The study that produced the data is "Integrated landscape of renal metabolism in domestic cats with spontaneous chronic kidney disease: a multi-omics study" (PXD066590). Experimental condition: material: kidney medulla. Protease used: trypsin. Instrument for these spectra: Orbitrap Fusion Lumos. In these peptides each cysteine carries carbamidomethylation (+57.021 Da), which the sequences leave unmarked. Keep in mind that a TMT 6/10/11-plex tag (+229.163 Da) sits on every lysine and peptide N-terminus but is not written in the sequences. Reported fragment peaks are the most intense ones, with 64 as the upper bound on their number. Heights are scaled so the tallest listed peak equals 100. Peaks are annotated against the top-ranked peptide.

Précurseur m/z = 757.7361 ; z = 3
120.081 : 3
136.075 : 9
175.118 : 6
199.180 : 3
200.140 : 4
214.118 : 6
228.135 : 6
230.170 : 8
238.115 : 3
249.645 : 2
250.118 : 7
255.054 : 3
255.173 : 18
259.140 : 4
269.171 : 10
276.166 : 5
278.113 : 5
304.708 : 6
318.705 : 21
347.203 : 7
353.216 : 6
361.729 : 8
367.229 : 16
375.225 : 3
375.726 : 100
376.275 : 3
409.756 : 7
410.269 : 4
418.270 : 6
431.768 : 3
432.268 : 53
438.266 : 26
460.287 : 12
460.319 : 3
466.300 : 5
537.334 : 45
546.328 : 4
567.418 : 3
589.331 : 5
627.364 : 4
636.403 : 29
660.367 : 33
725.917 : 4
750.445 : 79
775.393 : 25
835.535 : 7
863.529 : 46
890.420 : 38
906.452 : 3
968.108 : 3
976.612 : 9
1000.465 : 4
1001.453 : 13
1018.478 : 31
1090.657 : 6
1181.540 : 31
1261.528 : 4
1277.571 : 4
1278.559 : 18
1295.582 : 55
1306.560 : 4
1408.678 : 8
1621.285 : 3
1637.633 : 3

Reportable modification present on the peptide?
No, none.

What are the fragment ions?
136.08	Imm-Y
175.12	y1
200.14	internal NL-CO
214.12	internal VN
228.14	internal NL
230.17	tag ion
250.12	internal NY-CO
259.14	y2-NH3
269.17	b3++
276.17	y2
278.11	internal NY
318.71	b4++
347.20	y3
367.23	b1
375.73	b5++
410.27	a2
432.27	b6++
438.27	b2
460.29	y4
537.33	b3
589.33	y5
627.36	b9++
636.40	b4
660.37	y6
750.45	b5
775.39	y7
835.54	a6
863.53	b6
890.42	y8
906.45	b14++
976.61	b7
1000.47	y9-H2O
1001.45	y9-NH3
1018.48	y9
1090.66	b8
1181.54	y10
1277.57	y11-H2O
1278.56	y11-NH3
1295.58	y11
1408.68	y12

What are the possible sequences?
  HAVVNLINYQDDAELATR (confident, 99%)

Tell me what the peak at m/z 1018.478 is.
The annotation at m/z 1018.478 is y9, which stands for the last 9 residues (QDDAELATR), charge 1+.

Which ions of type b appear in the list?
b1, b2, b3, b4, b5, b6, b7, b8, b9 and b14.